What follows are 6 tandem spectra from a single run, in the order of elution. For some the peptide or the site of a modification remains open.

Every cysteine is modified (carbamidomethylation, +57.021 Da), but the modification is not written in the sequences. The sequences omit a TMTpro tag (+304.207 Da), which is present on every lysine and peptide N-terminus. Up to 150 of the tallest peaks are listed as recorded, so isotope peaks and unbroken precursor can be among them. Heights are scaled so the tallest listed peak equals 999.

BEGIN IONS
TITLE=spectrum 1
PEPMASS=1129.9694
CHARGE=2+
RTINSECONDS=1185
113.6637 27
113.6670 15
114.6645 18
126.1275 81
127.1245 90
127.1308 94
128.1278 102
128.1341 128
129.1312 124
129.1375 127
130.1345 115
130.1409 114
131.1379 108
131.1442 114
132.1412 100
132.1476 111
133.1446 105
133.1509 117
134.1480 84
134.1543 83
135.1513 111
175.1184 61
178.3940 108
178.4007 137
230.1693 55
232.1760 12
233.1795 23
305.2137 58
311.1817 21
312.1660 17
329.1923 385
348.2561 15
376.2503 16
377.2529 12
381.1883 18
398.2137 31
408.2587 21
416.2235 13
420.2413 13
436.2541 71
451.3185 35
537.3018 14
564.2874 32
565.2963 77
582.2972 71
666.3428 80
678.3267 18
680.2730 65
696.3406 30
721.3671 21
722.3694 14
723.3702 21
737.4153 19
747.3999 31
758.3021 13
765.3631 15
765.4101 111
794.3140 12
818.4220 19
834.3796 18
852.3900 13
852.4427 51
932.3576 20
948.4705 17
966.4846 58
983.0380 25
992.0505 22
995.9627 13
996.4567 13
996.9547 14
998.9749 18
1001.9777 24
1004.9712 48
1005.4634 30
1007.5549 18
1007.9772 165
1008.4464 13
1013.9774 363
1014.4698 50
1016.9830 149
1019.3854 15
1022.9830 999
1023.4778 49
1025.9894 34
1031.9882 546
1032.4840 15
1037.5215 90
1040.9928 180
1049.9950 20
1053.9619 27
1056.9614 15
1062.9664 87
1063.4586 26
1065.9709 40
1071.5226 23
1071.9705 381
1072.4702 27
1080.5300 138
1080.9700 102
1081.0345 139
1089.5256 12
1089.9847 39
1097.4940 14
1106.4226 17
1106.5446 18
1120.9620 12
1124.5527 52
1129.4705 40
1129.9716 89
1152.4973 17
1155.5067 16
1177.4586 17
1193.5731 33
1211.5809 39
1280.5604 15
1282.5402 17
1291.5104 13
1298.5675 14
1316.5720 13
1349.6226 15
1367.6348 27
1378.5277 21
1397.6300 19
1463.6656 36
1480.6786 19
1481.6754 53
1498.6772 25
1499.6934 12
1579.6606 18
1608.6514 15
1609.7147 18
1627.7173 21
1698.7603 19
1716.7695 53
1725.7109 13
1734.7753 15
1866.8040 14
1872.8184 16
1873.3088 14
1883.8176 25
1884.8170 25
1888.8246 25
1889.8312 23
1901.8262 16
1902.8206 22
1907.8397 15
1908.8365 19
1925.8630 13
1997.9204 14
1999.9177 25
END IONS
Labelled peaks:
m/z 175.1184: y1
m/z 329.1923: y3
m/z 680.2730: y6
m/z 794.3140: y7
m/z 436.2541: b1
m/z 565.2963: b2
m/z 666.3428: b3
m/z 765.4101: b4
m/z 852.4427: b5
m/z 966.4846: b6
m/z 1037.5215: b7
m/z 1124.5527: b8
m/z 1211.5809: b9
m/z 1579.6606: b12
m/z 311.1817: y3-H2O
m/z 312.1660: y3-NH3
m/z 398.2137: y4-H3PO4
m/z 582.2972: y6-H3PO4
m/z 696.3406: y7-H3PO4
m/z 1725.7109: y17-H3PO4
m/z 747.3999: b4-H2O
m/z 948.4705: b6-H2O
m/z 1106.5446: b8-H2O
m/z 1193.5731: b9-H2O
m/z 1367.6348: b11-H3PO4
m/z 1481.6754: b12-H3PO4
m/z 408.2587: a1
m/z 537.3018: a2
m/z 737.4153: a4
m/z 1080.9700: parent-H3PO4++
m/z 1120.9620: parent-H2O++
m/z 1129.9716: parent++
m/z 305.2137: whole tag
m/z 126.1275: reporter ion
m/z 127.1245: reporter ion
m/z 127.1308: reporter ion
m/z 128.1278: reporter ion
m/z 128.1341: reporter ion
m/z 129.1312: reporter ion
m/z 129.1375: reporter ion
m/z 130.1345: reporter ion
m/z 130.1409: reporter ion
m/z 131.1379: reporter ion
m/z 131.1442: reporter ion
m/z 132.1412: reporter ion
m/z 132.1476: reporter ion
m/z 133.1446: reporter ion
m/z 133.1509: reporter ion
m/z 134.1480: reporter ion
m/z 134.1543: reporter ion
m/z 135.1513: reporter ion
Candidate sequences:
  METVSNASSSS(+79.97)NPSS(+79.97)PGR - tentative
  METVSNASSS(+79.97)SNPSS(+79.97)PGR - speculative
  METVSNASS(+79.97)SSNPSS(+79.97)PGR - speculative
Too few site-determining ions to place the modification firmly.

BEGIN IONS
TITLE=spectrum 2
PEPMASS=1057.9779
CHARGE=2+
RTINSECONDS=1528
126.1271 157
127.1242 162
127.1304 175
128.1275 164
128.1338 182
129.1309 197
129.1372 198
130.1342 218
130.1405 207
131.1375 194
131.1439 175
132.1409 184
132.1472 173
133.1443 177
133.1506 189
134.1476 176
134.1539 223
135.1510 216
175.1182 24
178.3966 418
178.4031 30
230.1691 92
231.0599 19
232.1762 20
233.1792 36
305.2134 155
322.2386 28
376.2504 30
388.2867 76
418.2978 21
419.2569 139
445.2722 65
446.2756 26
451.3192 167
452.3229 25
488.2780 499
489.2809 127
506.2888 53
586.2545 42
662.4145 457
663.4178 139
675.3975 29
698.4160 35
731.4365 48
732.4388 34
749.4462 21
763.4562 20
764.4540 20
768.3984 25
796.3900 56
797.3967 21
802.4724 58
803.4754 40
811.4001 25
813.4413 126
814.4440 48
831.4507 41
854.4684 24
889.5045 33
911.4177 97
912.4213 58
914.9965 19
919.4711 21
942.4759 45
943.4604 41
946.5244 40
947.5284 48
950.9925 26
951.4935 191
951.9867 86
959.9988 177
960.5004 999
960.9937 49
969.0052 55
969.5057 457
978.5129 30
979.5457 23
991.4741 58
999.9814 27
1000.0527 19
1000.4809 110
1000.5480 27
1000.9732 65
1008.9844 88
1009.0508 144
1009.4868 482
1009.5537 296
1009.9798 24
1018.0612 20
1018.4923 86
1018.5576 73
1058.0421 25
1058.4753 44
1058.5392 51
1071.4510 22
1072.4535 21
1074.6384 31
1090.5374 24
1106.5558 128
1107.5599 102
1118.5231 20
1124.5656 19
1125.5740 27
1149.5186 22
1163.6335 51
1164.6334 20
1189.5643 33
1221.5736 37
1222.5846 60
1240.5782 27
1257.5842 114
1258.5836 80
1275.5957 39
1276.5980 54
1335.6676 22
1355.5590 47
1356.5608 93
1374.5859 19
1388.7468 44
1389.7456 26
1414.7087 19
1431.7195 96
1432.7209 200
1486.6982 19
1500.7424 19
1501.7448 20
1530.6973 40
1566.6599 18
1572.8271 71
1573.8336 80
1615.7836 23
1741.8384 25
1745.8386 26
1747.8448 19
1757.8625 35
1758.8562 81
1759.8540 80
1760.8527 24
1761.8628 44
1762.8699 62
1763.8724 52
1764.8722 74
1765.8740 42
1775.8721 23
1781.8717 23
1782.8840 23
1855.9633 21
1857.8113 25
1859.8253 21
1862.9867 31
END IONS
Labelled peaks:
m/z 451.3192: y1
m/z 662.4145: y3
m/z 419.2569: b1
m/z 586.2545: b2
m/z 796.3900: b4
m/z 911.4177: b5
m/z 1071.4510: b6
m/z 731.4365: y4-H3PO4
m/z 811.4001: y4-H2O
m/z 802.4724: y5-H3PO4
m/z 889.5045: y6-H3PO4
m/z 946.5244: y7-H3PO4
m/z 1106.5558: y8-H3PO4
m/z 1221.5736: y9-H3PO4
m/z 1431.7195: y11-H3PO4
m/z 488.2780: b2-H3PO4
m/z 698.4160: b4-H3PO4
m/z 813.4413: b5-H3PO4
m/z 1355.5590: b10-H3PO4
m/z 1566.6599: b12-H3PO4
m/z 768.3984: a4
m/z 1008.9844: parent-H3PO4++
m/z 305.2134: whole tag
m/z 126.1271: reporter ion
m/z 127.1242: reporter ion
m/z 127.1304: reporter ion
m/z 128.1275: reporter ion
m/z 128.1338: reporter ion
m/z 129.1309: reporter ion
m/z 129.1372: reporter ion
m/z 130.1342: reporter ion
m/z 130.1405: reporter ion
m/z 131.1375: reporter ion
m/z 131.1439: reporter ion
m/z 132.1409: reporter ion
m/z 132.1472: reporter ion
m/z 133.1443: reporter ion
m/z 133.1506: reporter ion
m/z 134.1476: reporter ion
m/z 134.1539: reporter ion
m/z 135.1510: reporter ion
m/z 452.3229: y1 iso1
m/z 489.2809: b2-H3PO4 iso1
m/z 663.4178: y3 iso1
m/z 732.4388: y4-H3PO4 iso1
m/z 797.3967: b4 iso1
m/z 803.4754: y5-H3PO4 iso1
m/z 814.4440: b5-H3PO4 iso1
m/z 912.4213: b5 iso1
m/z 947.5284: y7-H3PO4 iso1
m/z 1072.4535: b6 iso1
m/z 1107.5599: y8-H3PO4 iso1
Candidate sequences:
  NS(+79.97)PLDCGSAS(+79.97)PNK - good

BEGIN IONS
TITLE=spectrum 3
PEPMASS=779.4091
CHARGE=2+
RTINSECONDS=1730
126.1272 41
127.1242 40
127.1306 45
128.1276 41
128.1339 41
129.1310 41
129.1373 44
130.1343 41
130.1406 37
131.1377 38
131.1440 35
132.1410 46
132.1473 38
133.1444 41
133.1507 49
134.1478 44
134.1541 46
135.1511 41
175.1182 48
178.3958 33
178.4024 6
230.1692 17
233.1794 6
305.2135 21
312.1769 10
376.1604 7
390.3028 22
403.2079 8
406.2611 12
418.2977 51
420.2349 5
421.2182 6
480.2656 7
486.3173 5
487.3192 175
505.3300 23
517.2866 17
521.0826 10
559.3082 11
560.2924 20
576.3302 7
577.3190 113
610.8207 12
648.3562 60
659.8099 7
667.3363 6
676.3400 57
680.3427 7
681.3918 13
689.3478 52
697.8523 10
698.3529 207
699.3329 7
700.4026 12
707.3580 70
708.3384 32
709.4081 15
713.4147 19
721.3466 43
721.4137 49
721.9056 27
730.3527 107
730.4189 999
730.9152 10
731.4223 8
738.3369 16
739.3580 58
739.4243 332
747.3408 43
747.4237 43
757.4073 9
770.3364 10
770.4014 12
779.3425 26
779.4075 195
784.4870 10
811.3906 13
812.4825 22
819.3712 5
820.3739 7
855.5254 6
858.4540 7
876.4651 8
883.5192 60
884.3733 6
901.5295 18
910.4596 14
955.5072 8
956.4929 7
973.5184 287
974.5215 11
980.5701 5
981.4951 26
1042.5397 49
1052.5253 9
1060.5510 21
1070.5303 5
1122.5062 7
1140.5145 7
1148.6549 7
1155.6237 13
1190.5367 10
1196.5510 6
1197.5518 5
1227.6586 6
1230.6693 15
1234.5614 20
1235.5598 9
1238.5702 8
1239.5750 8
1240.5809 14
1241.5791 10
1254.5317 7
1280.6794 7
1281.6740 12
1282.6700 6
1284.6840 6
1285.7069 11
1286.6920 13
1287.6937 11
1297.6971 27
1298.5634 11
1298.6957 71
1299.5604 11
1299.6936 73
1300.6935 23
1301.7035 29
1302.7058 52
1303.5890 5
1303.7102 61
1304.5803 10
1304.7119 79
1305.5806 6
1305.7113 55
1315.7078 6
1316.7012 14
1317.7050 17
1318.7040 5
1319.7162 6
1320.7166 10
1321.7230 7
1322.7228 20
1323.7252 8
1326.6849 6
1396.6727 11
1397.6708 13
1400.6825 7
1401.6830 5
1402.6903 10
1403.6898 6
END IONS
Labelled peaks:
m/z 175.1182: y1
m/z 312.1769: y2
m/z 480.2656: y4
m/z 577.3190: y5
m/z 648.3562: y6
m/z 747.4237: y7
m/z 876.4651: y8
m/z 973.5184: y9
m/z 1140.5145: y10
m/z 418.2977: b1
m/z 811.3906: b4
m/z 910.4596: b5
m/z 981.4951: b6
m/z 560.2924: y5-NH3
m/z 858.4540: y8-H2O
m/z 955.5072: y9-H2O
m/z 956.4929: y9-NH3
m/z 1042.5397: y10-H3PO4
m/z 1122.5062: y10-H2O
m/z 487.3192: b2-H3PO4
m/z 713.4147: b4-H3PO4
m/z 812.4825: b5-H3PO4
m/z 883.5192: b6-H3PO4
m/z 980.5701: b7-H3PO4
m/z 1148.6549: b9-H3PO4
m/z 390.3028: a1
m/z 730.4189: parent-H3PO4++
m/z 770.4014: parent-H2O++
m/z 779.4075: parent++
m/z 403.2079: int. PPAH
m/z 305.2135: whole tag
m/z 126.1272: reporter ion
m/z 127.1242: reporter ion
m/z 127.1306: reporter ion
m/z 128.1276: reporter ion
m/z 128.1339: reporter ion
m/z 129.1310: reporter ion
m/z 129.1373: reporter ion
m/z 130.1343: reporter ion
m/z 130.1406: reporter ion
m/z 131.1377: reporter ion
m/z 131.1440: reporter ion
m/z 132.1410: reporter ion
m/z 132.1473: reporter ion
m/z 133.1444: reporter ion
m/z 133.1507: reporter ion
m/z 134.1478: reporter ion
m/z 134.1541: reporter ion
m/z 135.1511: reporter ion
m/z 730.9152: parent-H3PO4++ iso1
m/z 731.4223: parent-H3PO4++ iso2
m/z 974.5215: y9 iso1
Candidate sequences:
  LS(+79.97)PEVAPPAHR - firm

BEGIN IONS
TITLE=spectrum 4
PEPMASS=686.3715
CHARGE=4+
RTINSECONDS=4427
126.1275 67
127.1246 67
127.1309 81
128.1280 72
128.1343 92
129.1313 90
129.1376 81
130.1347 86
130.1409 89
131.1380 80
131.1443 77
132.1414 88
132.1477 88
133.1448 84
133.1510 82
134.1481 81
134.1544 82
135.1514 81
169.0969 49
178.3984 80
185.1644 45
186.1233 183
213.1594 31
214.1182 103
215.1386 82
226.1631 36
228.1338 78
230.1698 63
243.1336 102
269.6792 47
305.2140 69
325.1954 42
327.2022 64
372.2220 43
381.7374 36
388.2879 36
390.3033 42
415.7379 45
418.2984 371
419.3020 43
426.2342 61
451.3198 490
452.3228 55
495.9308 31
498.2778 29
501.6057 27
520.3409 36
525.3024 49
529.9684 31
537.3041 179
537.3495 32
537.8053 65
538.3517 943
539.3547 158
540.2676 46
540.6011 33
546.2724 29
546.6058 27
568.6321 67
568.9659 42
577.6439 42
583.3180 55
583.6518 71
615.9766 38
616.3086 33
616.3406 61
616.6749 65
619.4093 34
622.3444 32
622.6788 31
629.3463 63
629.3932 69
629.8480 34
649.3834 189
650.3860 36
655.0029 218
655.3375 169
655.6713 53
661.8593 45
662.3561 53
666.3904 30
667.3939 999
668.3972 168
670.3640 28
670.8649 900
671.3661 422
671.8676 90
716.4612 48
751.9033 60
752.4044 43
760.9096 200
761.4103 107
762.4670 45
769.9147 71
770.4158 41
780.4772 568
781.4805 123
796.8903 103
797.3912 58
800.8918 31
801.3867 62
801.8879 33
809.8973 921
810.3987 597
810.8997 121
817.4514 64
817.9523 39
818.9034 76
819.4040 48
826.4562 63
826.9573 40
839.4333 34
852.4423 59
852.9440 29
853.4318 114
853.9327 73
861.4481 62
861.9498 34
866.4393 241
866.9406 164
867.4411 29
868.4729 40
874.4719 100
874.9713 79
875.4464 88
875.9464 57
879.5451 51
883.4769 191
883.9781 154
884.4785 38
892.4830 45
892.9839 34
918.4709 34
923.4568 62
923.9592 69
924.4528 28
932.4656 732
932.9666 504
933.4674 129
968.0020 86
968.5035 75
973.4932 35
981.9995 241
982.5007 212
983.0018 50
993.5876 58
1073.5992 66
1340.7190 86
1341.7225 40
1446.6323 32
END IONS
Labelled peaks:
m/z 451.3198: y1
m/z 226.1631: y1++
m/z 538.3517: y2
m/z 269.6792: y2++
m/z 667.3939: y3
m/z 780.4772: y4
m/z 879.5451: y5
m/z 993.5876: y6
m/z 418.2984: b1
m/z 629.3932: b3
m/z 1073.5992: b7
m/z 537.3041: b7++
m/z 629.3463: b9++
m/z 818.9034: b12++
m/z 875.4464: b13++
m/z 932.4656: b14++
m/z 981.9995: b15++
m/z 520.3409: y2-H2O
m/z 649.3834: y3-H2O
m/z 325.1954: y3-H2O++
m/z 762.4670: y4-H2O
m/z 381.7374: y4-H2O++
m/z 1340.7190: b10-H3PO4
m/z 670.8649: b10-H3PO4++
m/z 769.9147: b12-H3PO4++
m/z 809.8973: b12-H2O++
m/z 826.4562: b13-H3PO4++
m/z 866.4393: b13-H2O++
m/z 883.4769: b14-H3PO4++
m/z 923.4568: b14-H2O++
m/z 973.4932: b15-NH3++
m/z 390.3033: a1
m/z 185.1644: int. VL-CO
m/z 186.1233: int. NV-CO
m/z 213.1594: int. VL
m/z 214.1182: int. NV
m/z 215.1386: int. TI
m/z 228.1338: int. IN
m/z 243.1336: int. LE
m/z 327.2022: int. INV
m/z 426.2342: int. PTIN
m/z 525.3024: int. PTINV
m/z 305.2140: whole tag
m/z 126.1275: reporter ion
m/z 127.1246: reporter ion
m/z 127.1309: reporter ion
m/z 128.1280: reporter ion
m/z 128.1343: reporter ion
m/z 129.1313: reporter ion
m/z 129.1376: reporter ion
m/z 130.1347: reporter ion
m/z 130.1409: reporter ion
m/z 131.1380: reporter ion
m/z 131.1443: reporter ion
m/z 132.1414: reporter ion
m/z 132.1477: reporter ion
m/z 133.1448: reporter ion
m/z 133.1510: reporter ion
m/z 134.1481: reporter ion
m/z 134.1544: reporter ion
m/z 135.1514: reporter ion
m/z 419.3020: b1 iso1
m/z 452.3228: y1 iso1
m/z 537.8053: b7++ iso1
m/z 539.3547: y2 iso1
m/z 629.8480: b9++ iso1
m/z 650.3860: y3-H2O iso1
m/z 668.3972: y3 iso1
m/z 671.3661: b10-H3PO4++ iso1
m/z 671.8676: b10-H3PO4++ iso2
m/z 770.4158: b12-H3PO4++ iso1
m/z 781.4805: y4 iso1
m/z 810.3987: b12-H2O++ iso1
m/z 810.8997: b12-H2O++ iso2
m/z 819.4040: b12++ iso1
m/z 826.9573: b13-H3PO4++ iso1
m/z 866.9406: b13-H2O++ iso1
m/z 867.4411: b13-H2O++ iso2
m/z 875.9464: b13++ iso1
m/z 883.9781: b14-H3PO4++ iso1
m/z 884.4785: b14-H3PO4++ iso2
m/z 923.9592: b14-H2O++ iso1
m/z 924.4528: b14-H2O++ iso2
m/z 932.9666: b14++ iso1
m/z 933.4674: b14++ iso2
m/z 982.5007: b15++ iso1
m/z 983.0018: b15++ iso2
m/z 1341.7225: b10-H3PO4 iso1
Candidate sequences:
  LPNNSSRPST(+79.97)PTINVLESK - good
  LPNNSSRPS(+79.97)TPTINVLESK - speculative
Too few site-determining ions to place the modification firmly.

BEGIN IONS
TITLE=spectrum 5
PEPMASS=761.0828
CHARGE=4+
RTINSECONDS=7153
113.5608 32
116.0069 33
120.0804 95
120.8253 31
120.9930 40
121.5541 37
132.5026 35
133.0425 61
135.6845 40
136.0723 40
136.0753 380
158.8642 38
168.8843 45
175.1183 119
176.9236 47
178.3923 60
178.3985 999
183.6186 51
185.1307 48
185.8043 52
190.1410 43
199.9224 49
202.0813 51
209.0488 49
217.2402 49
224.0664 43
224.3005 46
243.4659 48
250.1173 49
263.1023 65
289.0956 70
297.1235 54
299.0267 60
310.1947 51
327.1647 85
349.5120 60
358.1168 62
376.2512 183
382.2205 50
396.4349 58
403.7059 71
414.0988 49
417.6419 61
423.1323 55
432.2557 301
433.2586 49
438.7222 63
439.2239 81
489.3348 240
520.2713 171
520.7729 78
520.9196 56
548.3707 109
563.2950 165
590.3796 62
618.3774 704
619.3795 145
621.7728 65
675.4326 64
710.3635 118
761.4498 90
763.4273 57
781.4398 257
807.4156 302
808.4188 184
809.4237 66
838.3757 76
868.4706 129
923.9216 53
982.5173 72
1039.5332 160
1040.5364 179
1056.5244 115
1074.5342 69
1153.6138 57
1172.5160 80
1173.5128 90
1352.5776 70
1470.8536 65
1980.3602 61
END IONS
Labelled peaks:
m/z 175.1183: y1
m/z 432.2557: y4
m/z 563.2950: y5
m/z 710.3635: y6
m/z 807.4156: y7
m/z 1172.5160: y10
m/z 376.2512: b1
m/z 489.3348: b2
m/z 618.3774: b3
m/z 781.4398: b4
m/z 868.4706: b5
m/z 982.5173: b6
m/z 1039.5332: b7
m/z 438.7222: y8-H3PO4++
m/z 1074.5342: y10-H3PO4
m/z 763.4273: b4-H2O
m/z 590.3796: a3
m/z 202.0813: int. SN
m/z 263.1023: int. FD
m/z 289.0956: int. CQ
m/z 423.1323: int. FDC
m/z 120.0804: Imm-F
m/z 133.0425: Imm-C(cam)
m/z 136.0753: Imm-Y
m/z 433.2586: y4 iso1
m/z 619.3795: b3 iso1
m/z 808.4188: y7 iso1
m/z 809.4237: y7 iso2
m/z 1040.5364: b7 iso1
m/z 1173.5128: y10 iso1
Candidate sequences:
  ALEYSNGIFDCQS(+79.97)PTS(+79.97)PFMGSLR - firm

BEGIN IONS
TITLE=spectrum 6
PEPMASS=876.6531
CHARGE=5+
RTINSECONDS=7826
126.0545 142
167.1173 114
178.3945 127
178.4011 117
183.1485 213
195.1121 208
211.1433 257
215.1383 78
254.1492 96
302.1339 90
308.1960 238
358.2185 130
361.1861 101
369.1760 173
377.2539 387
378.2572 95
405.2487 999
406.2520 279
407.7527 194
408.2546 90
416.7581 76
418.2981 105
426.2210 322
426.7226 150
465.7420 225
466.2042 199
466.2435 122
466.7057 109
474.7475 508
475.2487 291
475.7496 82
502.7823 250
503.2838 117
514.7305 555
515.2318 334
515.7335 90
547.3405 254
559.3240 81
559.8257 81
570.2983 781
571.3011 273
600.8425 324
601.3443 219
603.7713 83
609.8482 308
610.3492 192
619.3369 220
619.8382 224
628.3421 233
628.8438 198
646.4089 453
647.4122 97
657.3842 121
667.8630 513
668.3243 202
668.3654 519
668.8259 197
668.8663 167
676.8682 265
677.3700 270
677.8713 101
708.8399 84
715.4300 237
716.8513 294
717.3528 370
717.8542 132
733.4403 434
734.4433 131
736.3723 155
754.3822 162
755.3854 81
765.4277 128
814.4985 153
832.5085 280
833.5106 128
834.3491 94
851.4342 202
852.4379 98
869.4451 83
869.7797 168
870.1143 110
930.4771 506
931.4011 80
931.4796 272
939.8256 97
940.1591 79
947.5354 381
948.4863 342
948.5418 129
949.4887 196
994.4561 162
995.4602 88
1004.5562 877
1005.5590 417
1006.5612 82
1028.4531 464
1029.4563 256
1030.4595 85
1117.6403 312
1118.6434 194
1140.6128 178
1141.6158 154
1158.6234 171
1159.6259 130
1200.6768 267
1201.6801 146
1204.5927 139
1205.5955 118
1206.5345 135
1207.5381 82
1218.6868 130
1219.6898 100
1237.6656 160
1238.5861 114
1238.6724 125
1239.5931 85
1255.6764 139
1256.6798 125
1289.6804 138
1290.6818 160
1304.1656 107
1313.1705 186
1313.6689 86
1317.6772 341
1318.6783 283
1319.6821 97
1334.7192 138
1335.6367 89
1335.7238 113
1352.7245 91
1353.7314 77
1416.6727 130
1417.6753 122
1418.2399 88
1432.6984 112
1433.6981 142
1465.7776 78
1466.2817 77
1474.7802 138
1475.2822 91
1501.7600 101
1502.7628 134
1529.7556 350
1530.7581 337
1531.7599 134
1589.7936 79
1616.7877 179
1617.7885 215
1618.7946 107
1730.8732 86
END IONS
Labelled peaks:
m/z 570.2983: y6
m/z 834.3491: y8
m/z 931.4011: y9
m/z 466.2042: y9++
m/z 1028.4531: y10
m/z 514.7305: y10++
m/z 1238.5861: y12
m/z 1335.6367: y13
m/z 668.3243: y13++
m/z 1432.6984: y14
m/z 716.8513: y14++
m/z 418.2981: b1
m/z 547.3405: b2
m/z 646.4089: b3
m/z 733.4403: b4
m/z 832.5085: b5
m/z 947.5354: b6
m/z 1004.5562: b7
m/z 1117.6403: b8
m/z 1218.6868: b9
m/z 736.3723: y8-H3PO4
m/z 930.4771: y10-H3PO4
m/z 465.7420: y10-H3PO4++
m/z 1140.6128: y12-H3PO4
m/z 1237.6656: y13-H3PO4
m/z 619.3369: y13-H3PO4++
m/z 1334.7192: y14-H3PO4
m/z 667.8630: y14-H3PO4++
m/z 715.4300: b4-H2O
m/z 814.4985: b5-H2O
m/z 1200.6768: b9-H2O
m/z 1304.1656: b23-NH3++
m/z 1465.7776: b26-NH3++
m/z 167.1173: int. PP-CO
m/z 183.1485: int. PL-CO
m/z 195.1121: int. PP
m/z 211.1433: int. PL
m/z 215.1383: int. LT
m/z 302.1339: int. SVD
m/z 308.1960: int. LPP
m/z 405.2487: int. LPPP
m/z 406.2520: int. LPPP iso1
m/z 466.2435: y10-H3PO4++ iso1
m/z 466.7057: y9++ iso1
m/z 515.2318: y10++ iso1
m/z 515.7335: y10++ iso2
m/z 571.3011: y6 iso1
m/z 619.8382: y13-H3PO4++ iso1
m/z 647.4122: b3 iso1
m/z 668.3654: y14-H3PO4++ iso1
m/z 668.8259: y13++ iso1
m/z 668.8663: y14-H3PO4++ iso2
m/z 717.3528: y14++ iso1
m/z 717.8542: y14++ iso2
m/z 734.4433: b4 iso1
m/z 833.5106: b5 iso1
m/z 931.4796: y10-H3PO4 iso1
m/z 948.5418: b6 iso1
m/z 1005.5590: b7 iso1
m/z 1006.5612: b7 iso2
m/z 1029.4563: y10 iso1
m/z 1030.4595: y10 iso2
m/z 1118.6434: b8 iso1
m/z 1141.6158: y12-H3PO4 iso1
m/z 1201.6801: b9-H2O iso1
m/z 1219.6898: b9 iso1
m/z 1238.6724: y13-H3PO4 iso1
m/z 1239.5931: y12 iso1
m/z 1335.7238: y14-H3PO4 iso1
m/z 1433.6981: y14 iso1
m/z 1466.2817: b26-NH3++ iso1
Candidate sequences:
  LEVSVDGLTLSPDPEERPGAEGAPLLPPPLPPPS(+79.97)PPGSGR - good

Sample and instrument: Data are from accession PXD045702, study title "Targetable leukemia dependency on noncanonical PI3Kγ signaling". Source species: Homo sapiens. Recorded for this sample: extract: phosphopeptide enrichment (Fe-NTA). Cleaved with trypsin. The instrument in this experiment was Orbitrap Fusion Lumos; ions were fragmented by HCD.